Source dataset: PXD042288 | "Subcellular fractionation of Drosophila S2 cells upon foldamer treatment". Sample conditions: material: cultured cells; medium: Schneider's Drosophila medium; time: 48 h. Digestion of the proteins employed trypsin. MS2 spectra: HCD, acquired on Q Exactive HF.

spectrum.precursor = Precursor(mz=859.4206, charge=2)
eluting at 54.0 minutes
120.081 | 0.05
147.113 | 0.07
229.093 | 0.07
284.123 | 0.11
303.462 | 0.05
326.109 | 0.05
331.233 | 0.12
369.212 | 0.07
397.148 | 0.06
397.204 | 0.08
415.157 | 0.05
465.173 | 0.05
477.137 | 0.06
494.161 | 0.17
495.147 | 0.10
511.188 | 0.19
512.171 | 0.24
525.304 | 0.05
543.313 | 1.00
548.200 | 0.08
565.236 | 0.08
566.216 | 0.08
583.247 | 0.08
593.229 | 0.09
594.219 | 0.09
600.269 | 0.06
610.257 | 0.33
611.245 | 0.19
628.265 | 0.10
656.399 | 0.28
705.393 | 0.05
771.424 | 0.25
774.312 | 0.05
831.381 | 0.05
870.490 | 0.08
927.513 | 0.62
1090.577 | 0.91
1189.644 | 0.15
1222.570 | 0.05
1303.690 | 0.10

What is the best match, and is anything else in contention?
EGGGNNVYGVDIPDALK
How sure: confident

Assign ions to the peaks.
147.11 y1 | 229.09 internal NN | 284.12 internal PDA | 331.23 y3 | 397.15 b5-H2O | 415.16 b5 | 511.19 b6-H2O | 512.17 b6-NH3 | 525.30 y5-H2O | 543.31 y5 | 600.27 a7 | 610.26 b7-H2O | 611.25 b7-NH3 | 628.27 b7 | 656.40 y6 | 771.42 y7 | 870.49 y8 | 927.51 y9 | 1090.58 y10 | 1189.64 y11 | 1303.69 y12